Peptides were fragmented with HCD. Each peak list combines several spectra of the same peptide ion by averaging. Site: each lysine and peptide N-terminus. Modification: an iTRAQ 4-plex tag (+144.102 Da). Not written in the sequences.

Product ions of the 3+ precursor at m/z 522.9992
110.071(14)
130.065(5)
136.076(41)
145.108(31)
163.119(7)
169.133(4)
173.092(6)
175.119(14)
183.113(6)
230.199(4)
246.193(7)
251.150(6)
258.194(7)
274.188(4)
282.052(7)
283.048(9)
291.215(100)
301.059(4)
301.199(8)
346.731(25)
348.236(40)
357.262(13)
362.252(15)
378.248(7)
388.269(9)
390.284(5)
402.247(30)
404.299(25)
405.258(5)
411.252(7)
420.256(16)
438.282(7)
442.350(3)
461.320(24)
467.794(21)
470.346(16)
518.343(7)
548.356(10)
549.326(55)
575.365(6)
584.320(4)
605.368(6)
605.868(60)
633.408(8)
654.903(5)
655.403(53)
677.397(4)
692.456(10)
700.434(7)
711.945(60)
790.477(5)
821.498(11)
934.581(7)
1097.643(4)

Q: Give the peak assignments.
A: [(136.076, "imm Y"), (145.108, "whole tag"), (230.199, "a1"), (258.194, "b1"), (274.188, "y1-NH3"), (291.215, "y1"), (346.731, "y3++"), (357.262, "b2"), (402.247, "y2-H2O"), (411.252, "y4++"), (420.256, "y2"), (442.350, "a3"), (467.794, "y5++"), (470.346, "b3"), (549.326, "y6++"), (605.868, "y7++"), (633.408, "b4"), (655.403, "y8++"), (692.456, "y3"), (821.498, "y4"), (934.581, "y5"), (1097.643, "y6")]

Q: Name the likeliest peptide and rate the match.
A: LVLYLEKEK (99%)

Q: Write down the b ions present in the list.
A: b1, b2, b3 and b4.

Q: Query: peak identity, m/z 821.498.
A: Ion y4 is the peak at m/z 821.498: the last 4 residues (EKEK), charge 1+.

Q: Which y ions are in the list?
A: y1, y2, y3, y4, y5, y6, y7 and y8.